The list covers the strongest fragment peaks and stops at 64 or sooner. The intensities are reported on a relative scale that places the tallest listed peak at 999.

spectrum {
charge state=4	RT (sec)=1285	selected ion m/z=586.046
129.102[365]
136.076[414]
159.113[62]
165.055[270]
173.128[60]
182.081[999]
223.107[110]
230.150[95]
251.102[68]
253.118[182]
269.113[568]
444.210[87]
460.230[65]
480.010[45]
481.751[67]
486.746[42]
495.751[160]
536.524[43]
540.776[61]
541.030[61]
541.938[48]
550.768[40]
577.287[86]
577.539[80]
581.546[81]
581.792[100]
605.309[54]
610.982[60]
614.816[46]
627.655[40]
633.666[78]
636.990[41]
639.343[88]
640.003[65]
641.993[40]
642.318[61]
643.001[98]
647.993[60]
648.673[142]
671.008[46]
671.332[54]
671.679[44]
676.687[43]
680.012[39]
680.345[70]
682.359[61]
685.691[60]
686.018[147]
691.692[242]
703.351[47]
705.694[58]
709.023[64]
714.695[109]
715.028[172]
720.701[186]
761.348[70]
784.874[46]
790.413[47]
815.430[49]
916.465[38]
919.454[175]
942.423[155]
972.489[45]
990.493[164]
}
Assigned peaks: 182.081 y1 +Y; 269.113 y2 +S; 444.210 b4; 550.768 b9(2+); 614.816 b10(2+) +K; 815.430 b14(2+); 610.982 b16(3+) +NS; 648.673 b17(3+) +L; 691.692 b18(3+) +E; 720.701 b19(3+) +S; 251.102 y2-H2O; 581.546 precursor-H2O(4+); 581.792 precursor-NH3(4+); 136.076 immonium Y
Candidates, best first:
1) KAEDEKQRDKVSSKNSLESY (prob. 0.99)
Mods: none | Formula: C97H161N29O38 | Share of listed intensity explained: 42% | Backbone bonds with an ion: 8 of 19 | From protein: Heat shock cognate 71 kDa protein (HSPA8, P11142) | Protein's organism: Homo sapiens | Precursor neutral mass: 2340.155 Da | Residues whose order the peaks leave open: K1-D4, E5-D9, V11-K14, N15-S16

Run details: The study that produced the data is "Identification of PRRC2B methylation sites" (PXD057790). The sample material stems from Homo sapiens. Anti-HA immunoprecipitation from HEK 293T cells; S-trap digestion with chymotrypsin, reduction and alkylation, Oasis HLB cleanup; nanoAcquity nanoLC on Q Exactive Plus, DDA Top10; Proteome Discoverer search for arginine methylation. Digest: chymotrypsin. Fragmentation = HCD.